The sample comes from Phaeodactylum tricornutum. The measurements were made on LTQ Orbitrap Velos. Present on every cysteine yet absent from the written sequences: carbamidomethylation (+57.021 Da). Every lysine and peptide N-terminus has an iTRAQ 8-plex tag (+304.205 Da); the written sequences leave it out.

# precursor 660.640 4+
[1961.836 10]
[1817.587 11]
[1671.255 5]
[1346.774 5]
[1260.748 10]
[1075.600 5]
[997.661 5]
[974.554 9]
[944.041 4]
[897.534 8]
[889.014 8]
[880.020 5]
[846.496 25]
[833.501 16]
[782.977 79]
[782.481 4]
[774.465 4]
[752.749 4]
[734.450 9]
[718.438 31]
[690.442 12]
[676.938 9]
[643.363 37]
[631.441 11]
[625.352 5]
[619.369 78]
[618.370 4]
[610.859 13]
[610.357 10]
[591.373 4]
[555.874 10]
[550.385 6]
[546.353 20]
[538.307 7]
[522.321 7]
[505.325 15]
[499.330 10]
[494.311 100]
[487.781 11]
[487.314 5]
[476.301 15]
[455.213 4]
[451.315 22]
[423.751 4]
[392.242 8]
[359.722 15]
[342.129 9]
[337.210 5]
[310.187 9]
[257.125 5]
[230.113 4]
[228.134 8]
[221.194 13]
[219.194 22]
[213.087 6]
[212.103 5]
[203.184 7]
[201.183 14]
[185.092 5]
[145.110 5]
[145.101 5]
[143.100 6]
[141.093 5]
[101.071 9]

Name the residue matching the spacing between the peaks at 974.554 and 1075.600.
Here the gap is 101.046, a match for threonine (T) with its residue mass of 101.048.

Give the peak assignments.
451.315 y1 | 997.661 y3 | 499.330 y3^2 | 555.874 y4^2 | 676.938 y6^2 | 734.450 y7^2 | 782.977 y8^2 | 522.321 y8^3 | 833.501 y9^2 | 897.534 y10^2 | 392.242 b1 | 505.325 b2 | 619.369 b3 | 718.438 b4 | 846.496 b5 | 974.554 b6 | 1075.600 b7 | 774.465 y8-17^2 | 889.014 y10-17^2 | 487.314 b2-18 | 591.373 a3 | 690.442 a4 | 185.092 internal PD-28 | 212.103 internal QT-18 | 213.087 internal PD | 228.134 internal LN | 230.113 internal QT | 257.125 internal QQ | 342.129 internal PDE | 455.213 internal PDEL | 101.071 immonium Q

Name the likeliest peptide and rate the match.
SLNVQQTPDELLNKK
Confidence in the match: secure, 99%